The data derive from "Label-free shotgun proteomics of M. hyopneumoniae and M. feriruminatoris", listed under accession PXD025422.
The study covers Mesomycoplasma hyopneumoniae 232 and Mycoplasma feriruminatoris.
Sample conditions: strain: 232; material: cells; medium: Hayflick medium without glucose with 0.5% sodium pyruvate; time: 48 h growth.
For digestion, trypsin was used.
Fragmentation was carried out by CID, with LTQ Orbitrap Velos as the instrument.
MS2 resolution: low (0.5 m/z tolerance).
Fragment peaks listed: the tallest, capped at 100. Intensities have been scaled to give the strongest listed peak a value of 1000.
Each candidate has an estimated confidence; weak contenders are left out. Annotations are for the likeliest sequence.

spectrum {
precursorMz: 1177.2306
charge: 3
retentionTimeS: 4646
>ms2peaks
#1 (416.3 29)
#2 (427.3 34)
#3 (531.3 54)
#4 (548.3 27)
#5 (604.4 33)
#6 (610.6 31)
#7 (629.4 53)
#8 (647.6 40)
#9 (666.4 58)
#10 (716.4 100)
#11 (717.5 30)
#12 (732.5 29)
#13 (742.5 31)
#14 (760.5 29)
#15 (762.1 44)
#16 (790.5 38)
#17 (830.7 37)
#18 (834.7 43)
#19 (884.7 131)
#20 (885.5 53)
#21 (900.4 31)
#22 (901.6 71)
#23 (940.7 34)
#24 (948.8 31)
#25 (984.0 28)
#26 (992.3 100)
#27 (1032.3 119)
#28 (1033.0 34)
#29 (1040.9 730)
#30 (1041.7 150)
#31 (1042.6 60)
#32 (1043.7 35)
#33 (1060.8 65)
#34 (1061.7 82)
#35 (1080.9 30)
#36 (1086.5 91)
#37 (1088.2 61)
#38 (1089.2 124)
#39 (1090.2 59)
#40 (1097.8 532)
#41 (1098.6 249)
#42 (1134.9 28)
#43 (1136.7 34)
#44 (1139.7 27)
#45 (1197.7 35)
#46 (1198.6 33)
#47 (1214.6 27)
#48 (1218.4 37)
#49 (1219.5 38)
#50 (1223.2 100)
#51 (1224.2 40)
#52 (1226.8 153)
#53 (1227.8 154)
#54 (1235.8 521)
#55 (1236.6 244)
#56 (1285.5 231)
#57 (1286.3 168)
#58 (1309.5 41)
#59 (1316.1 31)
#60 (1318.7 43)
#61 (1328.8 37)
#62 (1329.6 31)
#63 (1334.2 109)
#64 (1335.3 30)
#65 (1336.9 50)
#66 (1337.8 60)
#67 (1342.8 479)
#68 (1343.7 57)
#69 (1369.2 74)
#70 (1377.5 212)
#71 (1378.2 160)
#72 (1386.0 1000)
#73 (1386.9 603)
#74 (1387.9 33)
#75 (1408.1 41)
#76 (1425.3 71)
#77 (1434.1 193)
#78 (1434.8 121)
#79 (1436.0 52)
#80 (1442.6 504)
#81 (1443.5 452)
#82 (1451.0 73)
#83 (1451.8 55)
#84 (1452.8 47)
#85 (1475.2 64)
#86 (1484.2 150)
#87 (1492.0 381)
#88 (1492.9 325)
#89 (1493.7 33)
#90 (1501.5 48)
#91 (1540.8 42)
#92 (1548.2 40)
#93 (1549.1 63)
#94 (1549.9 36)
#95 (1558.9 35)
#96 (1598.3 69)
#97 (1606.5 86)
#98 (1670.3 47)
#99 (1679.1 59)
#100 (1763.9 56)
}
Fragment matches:
| m/z | ion |
|---|---|
| 416.3 | y3 +LQR |
| 531.3 | y4 +D |
| 716.4 | y6 +GQ |
| 901.6 | y8 +GQ |
| 1086.5 | y10 +GQ |
| 1214.6 | y11 +Q |
| 1328.8 | y12 +N |
| 884.7 | y17++ |
| 992.3 | y19++ +SQ |
| 1040.9 | y20++ +P |
| 1097.8 | y21++ +N |
| 1235.8 | y23++ +EF |
| 1285.5 | y24++ +V |
| 1386.0 | y26++ +SN |
| 1442.6 | y27++ +I |
| 1492.0 | y28++ +V |
| 548.3 | b5 |
| 760.5 | b7 +VI |
| 1226.8 | y23-H2O++ |
| 629.4 | b6-H2O |
| 1318.7 | b12-H2O |
| 717.5 | y6 isotope |
| 1329.6 | y12 isotope |
Top candidate: FATDIVISNVEFNPSQTSGGHNQGQGQGQDLQR
Estimated confidence: secure, 99%
PTMs: none; Molecular formula: C148H229N47O54; Theoretical neutral mass: 3528.6618 Da; Precursor mass error: +2.3 ppm; Explained intensity: 42%; Bond coverage: 16 of 32; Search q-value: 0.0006; Precursor neutral mass: 3528.670 Da; Stretches of unproven order: F1-I5, S8-N9, E11-F12, S15-Q16, T17-H21, G24-Q25, G26-Q27, G28-Q29, L31-R33